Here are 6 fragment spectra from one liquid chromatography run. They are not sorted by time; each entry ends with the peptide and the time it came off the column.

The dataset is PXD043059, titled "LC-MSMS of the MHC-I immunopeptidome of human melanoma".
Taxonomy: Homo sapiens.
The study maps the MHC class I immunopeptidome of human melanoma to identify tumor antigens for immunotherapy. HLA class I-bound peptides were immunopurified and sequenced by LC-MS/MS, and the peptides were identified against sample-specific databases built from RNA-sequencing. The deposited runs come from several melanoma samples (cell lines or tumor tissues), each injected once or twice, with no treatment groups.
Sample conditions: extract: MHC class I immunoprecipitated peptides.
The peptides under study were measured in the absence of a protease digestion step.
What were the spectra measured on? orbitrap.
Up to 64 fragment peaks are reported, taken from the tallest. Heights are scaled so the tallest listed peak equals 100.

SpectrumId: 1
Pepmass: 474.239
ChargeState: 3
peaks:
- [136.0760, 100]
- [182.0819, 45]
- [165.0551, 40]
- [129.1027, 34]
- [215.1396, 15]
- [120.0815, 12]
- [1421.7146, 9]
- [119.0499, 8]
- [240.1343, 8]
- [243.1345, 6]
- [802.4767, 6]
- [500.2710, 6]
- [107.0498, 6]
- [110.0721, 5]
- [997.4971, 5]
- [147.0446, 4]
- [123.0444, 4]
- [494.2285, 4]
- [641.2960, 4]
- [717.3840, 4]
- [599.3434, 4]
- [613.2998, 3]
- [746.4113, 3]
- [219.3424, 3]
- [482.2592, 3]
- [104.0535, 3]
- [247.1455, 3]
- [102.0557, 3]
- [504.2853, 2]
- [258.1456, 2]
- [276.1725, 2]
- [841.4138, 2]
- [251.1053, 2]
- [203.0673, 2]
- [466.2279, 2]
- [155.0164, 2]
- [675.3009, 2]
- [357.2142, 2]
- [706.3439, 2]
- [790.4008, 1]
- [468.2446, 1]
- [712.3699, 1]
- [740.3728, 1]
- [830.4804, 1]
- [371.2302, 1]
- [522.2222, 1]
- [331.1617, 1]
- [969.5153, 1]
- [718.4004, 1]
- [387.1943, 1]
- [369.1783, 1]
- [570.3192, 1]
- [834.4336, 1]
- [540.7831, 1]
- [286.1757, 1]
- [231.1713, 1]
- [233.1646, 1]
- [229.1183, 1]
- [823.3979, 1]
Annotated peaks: 182.08 -> y1 +Y; 675.30 -> y5; 243.13 -> b2 +LE; 371.23 -> b3 +K; 500.27 -> b4 +E; 599.34 -> b5 +V; 746.41 -> b6 +F; 482.26 -> b4-H2O; 215.14 -> a2; 203.07 -> internal SD; 229.12 -> internal EV; 240.13 -> internal EK-H2O; 247.15 -> internal VF; 258.15 -> internal EK; 276.17 -> internal FK; 331.16 -> internal KSD; 357.21 -> internal KEV; 494.23 -> internal KSDY; 504.29 -> internal KEVF; 102.06 -> imm. E; 120.08 -> imm. F; 136.08 -> imm. Y
Suggested sequence: LEKEVFKSDYY
Certainty: 99%
Close rivals: none
Retention time: 54.7 min

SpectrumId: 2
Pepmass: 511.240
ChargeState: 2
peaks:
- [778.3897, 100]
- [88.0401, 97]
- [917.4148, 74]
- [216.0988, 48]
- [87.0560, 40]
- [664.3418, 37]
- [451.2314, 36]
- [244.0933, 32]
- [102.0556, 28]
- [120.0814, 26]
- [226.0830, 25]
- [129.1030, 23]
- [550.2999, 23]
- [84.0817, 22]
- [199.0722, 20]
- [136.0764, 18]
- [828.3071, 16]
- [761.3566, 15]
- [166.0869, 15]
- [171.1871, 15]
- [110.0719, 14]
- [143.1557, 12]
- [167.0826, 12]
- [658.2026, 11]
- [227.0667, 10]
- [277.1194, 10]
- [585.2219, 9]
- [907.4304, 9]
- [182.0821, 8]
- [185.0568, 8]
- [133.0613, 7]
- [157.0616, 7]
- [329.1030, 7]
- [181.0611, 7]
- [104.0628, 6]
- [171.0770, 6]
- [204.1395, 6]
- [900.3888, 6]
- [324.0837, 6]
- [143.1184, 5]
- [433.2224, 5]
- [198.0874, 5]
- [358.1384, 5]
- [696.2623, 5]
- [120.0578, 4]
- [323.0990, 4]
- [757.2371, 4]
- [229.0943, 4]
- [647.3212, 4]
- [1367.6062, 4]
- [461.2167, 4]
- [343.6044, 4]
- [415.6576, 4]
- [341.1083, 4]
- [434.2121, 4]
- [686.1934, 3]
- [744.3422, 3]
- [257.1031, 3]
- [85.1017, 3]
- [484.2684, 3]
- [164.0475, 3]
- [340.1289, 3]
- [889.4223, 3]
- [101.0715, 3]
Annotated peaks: 166.09 -> y1 +F; 451.23 -> y3 +RE; 550.30 -> y4 +V; 664.34 -> y5 +N; 778.39 -> y6 +N; 907.43 -> y7 +E; 244.09 -> b2 +NE; 358.14 -> b3 +N; 277.12 -> y2-H2O; 433.22 -> y3-H2O; 647.32 -> y5-NH3; 761.36 -> y6-NH3; 889.42 -> y7-H2O; 226.08 -> b2-H2O; 227.07 -> b2-NH3; 340.13 -> b3-H2O; 341.11 -> b3-NH3; 87.06 -> a1; 216.10 -> a2; 229.09 -> internal NN; 102.06 -> imm. E; 120.08 -> imm. F
Suggested sequence: NENNVREF
Certainty: 99%
Close rivals: none
Retention time: 37.2 min

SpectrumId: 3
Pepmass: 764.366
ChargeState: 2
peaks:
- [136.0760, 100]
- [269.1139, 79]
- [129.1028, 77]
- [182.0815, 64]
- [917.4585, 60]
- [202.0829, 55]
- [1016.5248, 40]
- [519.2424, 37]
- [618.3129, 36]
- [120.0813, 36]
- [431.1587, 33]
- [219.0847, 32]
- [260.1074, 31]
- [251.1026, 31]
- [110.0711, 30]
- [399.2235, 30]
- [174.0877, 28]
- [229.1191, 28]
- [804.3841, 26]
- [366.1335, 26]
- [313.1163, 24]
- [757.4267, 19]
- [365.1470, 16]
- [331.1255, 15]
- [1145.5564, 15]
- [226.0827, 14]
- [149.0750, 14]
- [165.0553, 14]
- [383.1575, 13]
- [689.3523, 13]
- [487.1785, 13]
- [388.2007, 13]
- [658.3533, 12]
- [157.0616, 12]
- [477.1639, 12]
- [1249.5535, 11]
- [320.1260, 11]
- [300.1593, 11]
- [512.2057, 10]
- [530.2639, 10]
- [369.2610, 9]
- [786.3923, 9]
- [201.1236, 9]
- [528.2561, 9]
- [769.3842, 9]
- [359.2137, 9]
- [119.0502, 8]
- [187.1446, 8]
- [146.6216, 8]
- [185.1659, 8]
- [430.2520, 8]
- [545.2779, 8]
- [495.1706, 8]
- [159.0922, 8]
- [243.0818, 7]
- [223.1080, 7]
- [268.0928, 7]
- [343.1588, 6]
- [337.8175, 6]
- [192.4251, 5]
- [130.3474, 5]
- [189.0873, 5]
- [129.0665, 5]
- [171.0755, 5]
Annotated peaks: 182.08 -> y1 +Y; 269.11 -> y2 +S; 383.16 -> y3 +N; 512.21 -> y4 +E; 260.11 -> b2 +MQ; 388.20 -> b3 +K; 519.24 -> b4 +M; 618.31 -> b5 +V; 689.35 -> b6 +A; 804.38 -> b7 +D; 917.46 -> b8 +L; 1016.52 -> b9 +V; 1145.56 -> b10 +E; 251.10 -> y2-H2O; 365.15 -> y3-H2O; 366.13 -> y3-NH3; 495.17 -> y4-NH3; 243.08 -> b2-NH3; 174.09 -> internal NS-CO; 201.12 -> internal DL-CO; 202.08 -> internal NS; 229.12 -> internal DL; 313.12 -> internal ENS-H2O; 331.13 -> internal ENS; 359.21 -> internal KMV; 399.22 -> internal VADL; 430.25 -> internal KMVA; 136.08 -> imm. Y
Suggested sequence: MQKMVADLVENSY
Certainty: 99%
Close rivals: none
Retention time: 74.3 min

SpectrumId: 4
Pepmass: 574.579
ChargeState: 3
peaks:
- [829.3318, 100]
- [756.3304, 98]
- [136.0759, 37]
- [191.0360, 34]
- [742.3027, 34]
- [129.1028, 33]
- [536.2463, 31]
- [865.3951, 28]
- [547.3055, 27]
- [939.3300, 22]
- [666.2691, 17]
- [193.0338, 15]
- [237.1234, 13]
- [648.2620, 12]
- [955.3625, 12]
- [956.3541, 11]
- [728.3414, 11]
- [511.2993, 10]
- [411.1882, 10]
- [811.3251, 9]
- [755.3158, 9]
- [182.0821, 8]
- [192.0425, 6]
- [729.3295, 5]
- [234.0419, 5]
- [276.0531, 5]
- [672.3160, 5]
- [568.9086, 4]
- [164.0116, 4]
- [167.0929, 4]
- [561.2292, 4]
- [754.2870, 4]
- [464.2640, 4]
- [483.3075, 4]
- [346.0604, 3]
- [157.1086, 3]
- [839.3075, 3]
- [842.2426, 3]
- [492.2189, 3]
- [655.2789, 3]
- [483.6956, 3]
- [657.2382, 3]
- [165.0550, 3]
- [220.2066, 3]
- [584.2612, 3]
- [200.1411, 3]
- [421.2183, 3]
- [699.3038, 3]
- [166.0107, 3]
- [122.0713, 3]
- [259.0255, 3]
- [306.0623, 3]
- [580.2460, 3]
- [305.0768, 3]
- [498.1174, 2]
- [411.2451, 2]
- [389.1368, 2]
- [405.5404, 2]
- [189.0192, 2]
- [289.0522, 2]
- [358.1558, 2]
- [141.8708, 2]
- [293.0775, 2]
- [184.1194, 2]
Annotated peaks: 182.08 -> y1 +Y; 655.28 -> y5; 742.30 -> y6 +S; 829.33 -> y7 +S; 483.70 -> y8^2 +H; 421.22 -> b3 +TYR; 536.25 -> b4 +D; 699.30 -> b5 +Y; 756.33 -> b6 +G; 811.33 -> y7-H2O; 237.12 -> a2; 568.91 -> p-NH3^3; 492.22 -> internal RDYG; 136.08 -> imm. Y
Suggested sequence: TYRDYGHSSSRDDY
Certainty: 99%
Close rivals: none
Retention time: 28.1 min

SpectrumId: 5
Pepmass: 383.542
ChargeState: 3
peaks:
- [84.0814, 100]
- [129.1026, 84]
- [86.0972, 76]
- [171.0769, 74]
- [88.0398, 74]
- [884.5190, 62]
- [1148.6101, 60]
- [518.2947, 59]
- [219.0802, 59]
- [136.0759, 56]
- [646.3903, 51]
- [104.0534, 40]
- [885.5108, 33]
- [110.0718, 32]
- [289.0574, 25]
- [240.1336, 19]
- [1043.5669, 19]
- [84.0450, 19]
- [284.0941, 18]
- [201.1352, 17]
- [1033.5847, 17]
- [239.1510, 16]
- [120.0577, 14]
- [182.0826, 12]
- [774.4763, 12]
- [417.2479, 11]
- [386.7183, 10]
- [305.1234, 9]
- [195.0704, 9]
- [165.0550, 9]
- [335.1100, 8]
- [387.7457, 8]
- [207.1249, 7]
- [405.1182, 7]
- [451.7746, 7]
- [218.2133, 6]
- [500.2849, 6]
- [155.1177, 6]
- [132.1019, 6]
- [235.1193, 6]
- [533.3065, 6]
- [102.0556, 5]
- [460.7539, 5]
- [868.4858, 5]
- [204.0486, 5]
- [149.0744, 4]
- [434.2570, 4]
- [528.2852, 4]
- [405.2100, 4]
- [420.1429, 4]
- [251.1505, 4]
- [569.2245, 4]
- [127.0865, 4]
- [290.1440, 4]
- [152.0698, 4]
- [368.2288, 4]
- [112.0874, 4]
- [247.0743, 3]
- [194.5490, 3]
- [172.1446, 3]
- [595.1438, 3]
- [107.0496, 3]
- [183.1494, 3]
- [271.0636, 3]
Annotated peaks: 132.10 -> y1 +L; 417.25 -> y3 +RE; 518.29 -> y4 +T; 646.39 -> y5 +K; 774.48 -> y6 +K; 387.75 -> y6^2; 451.77 -> y7^2 +Q; 1033.58 -> y8 +M; 247.07 -> b2 +DM; 500.28 -> y4-H2O; 885.51 -> y7-NH3; 88.04 -> a1; 219.08 -> a2; 1148.61 -> p; 84.05 -> imm. E-H2O; 84.08 -> imm. K-NH3; 86.10 -> imm. L/I; 102.06 -> imm. E; 104.05 -> imm. M; 112.09 -> imm. R-NH3
Suggested sequence: DMQKKTREL
Certainty: 99%
Close rivals: none
Retention time: 21.8 min

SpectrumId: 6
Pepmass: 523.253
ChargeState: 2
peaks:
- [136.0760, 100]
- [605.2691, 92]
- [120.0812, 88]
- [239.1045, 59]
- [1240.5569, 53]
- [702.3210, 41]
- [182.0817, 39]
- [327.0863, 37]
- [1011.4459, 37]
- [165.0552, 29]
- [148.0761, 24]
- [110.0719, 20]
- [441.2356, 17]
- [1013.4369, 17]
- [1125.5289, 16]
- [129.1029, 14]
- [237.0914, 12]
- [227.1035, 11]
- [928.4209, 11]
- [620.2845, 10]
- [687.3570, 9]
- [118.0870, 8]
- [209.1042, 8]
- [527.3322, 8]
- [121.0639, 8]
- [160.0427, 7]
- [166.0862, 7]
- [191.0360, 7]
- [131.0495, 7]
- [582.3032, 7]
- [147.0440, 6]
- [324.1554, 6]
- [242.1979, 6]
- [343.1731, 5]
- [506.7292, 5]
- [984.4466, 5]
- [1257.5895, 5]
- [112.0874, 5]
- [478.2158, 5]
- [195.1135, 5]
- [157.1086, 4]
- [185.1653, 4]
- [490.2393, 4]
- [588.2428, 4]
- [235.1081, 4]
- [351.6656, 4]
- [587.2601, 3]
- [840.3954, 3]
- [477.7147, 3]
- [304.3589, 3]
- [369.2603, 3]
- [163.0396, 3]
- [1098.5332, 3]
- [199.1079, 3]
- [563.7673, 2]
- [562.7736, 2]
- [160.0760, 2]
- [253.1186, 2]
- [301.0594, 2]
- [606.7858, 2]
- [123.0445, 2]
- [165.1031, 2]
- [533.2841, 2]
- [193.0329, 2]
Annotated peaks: 118.09 -> y1 +V; 441.24 -> y4 +PPE; 343.17 -> b3 +RAD; 490.24 -> b4 +F; 605.27 -> b5 +D; 702.32 -> b6 +P; 351.67 -> b6^2; 928.42 -> b8 +PE; 587.26 -> b5-H2O; 588.24 -> b5-NH3; 324.16 -> internal PPE; 112.09 -> imm. R-NH3; 120.08 -> imm. F
Suggested sequence: RADFDPPEV
Certainty: 99%
Close rivals: none
Retention time: 60.6 min